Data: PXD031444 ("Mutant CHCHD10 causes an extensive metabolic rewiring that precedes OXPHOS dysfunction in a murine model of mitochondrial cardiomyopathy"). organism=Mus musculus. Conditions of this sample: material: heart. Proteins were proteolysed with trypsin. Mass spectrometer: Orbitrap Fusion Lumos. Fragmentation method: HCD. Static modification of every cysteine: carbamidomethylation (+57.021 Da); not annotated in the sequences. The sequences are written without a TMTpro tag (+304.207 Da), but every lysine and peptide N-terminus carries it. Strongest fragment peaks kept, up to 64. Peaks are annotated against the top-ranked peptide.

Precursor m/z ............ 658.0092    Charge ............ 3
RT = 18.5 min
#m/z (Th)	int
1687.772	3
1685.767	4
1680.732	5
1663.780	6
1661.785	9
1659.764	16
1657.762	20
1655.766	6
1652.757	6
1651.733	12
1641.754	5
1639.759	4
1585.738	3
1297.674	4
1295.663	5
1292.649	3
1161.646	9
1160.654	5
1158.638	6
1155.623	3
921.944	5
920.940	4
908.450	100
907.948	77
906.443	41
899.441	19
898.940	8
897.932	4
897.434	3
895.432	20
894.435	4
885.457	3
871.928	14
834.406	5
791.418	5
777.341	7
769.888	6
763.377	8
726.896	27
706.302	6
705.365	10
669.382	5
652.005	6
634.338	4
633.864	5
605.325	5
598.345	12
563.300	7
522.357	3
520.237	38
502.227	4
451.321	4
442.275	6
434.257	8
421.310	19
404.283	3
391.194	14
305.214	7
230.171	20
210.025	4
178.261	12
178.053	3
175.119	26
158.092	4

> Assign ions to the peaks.
y1-NH3 158.09, y1 175.12, tag ion 305.21, y3 391.19, b1 434.26, y4-H2O 502.23, y4 520.24, b2 563.30, b5(2+) 598.35, y8(2+) 605.33, b6(2+) 633.86, b3 634.34, precursor-H2O(3+) 652.01, b7(2+) 669.38, y10(2+) 705.37, y6 706.30, b8(2+) 726.90, b4 763.38, y11(2+) 769.89, y7 777.34, b9(2+) 791.42

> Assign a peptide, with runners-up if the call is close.
EEAEKAADESER
How sure: 0.99
Other candidates: none close

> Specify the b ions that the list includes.
b1, b2, b3, b4, b5, b6, b7, b8 and b9.

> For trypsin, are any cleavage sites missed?
n = 1; after K5.

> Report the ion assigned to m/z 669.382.
m/z 669.382: b7(2+), the first 7 residues (EEAEKAA), charge 2+.

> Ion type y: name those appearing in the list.
y1, y3, y4, y6, y7, y8, y10 and y11.